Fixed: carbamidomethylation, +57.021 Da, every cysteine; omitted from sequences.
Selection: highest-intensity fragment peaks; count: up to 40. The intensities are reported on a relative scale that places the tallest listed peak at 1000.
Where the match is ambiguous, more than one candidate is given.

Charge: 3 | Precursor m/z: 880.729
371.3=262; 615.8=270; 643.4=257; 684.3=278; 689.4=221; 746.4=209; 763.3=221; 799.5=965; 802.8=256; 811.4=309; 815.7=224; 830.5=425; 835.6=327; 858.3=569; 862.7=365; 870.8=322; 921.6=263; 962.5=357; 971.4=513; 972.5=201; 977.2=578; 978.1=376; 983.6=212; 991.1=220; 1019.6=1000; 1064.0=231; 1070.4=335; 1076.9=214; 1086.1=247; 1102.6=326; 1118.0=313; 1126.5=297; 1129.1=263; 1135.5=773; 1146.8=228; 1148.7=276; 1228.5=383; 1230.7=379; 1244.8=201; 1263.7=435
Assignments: y(3) at 371.3, y(6) at 684.3, y(7) at 799.5, y(8) at 962.5, y(9) at 1019.6, y(10) at 1148.7, y(11) at 1263.7, y(14)^2 at 835.6, b(7) at 858.3, b(8) at 971.4, b(9) at 1102.6, b(10) at 1230.7, b(10)^2 at 615.8, b(11)^2 at 689.4, b(13)^2 at 811.4, b(15)^2 at 921.6, b(18)^2 at 1086.1, b(19)^2 at 1135.5, b(18)-H2O^2 at 1076.9, b(19)-H2O^2 at 1126.5, b(13)-H2O^2 or b(13)-NH3^2 at 802.8, y(20)^2 or b(21)^2 at 1228.5, b(8) 13C at 972.5
Match: LANCHDFIMQFDEGYDTLVGER[+10.0083] (0.99)
Formula: C108[13C]6H168N26[15N]4O38S2; Calculated mass: 2639.1660 Da; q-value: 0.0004; Protein match: ABC transporter ATP-binding protein (NWMN_0613, A0A0H3KEV4); Protein positions: 448-469; Neutral mass: 2639.165 Da; Residues whose order the peaks leave open: L1-F7, T17-L18, G20-R22

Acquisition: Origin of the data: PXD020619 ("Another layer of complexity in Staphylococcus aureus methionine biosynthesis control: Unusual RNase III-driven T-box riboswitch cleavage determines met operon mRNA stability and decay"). The biological source of the sample is Staphylococcus aureus subsp. aureus str. Newman. The sample: strain: Newman; material: cells; medium: chemically defined medium without methionine; treatment: methionine addition after methionine deprivation; dose: 10 mM methionine. Enzyme: trypsin. Fragment masses are of low resolution, good to about 0.5 m/z.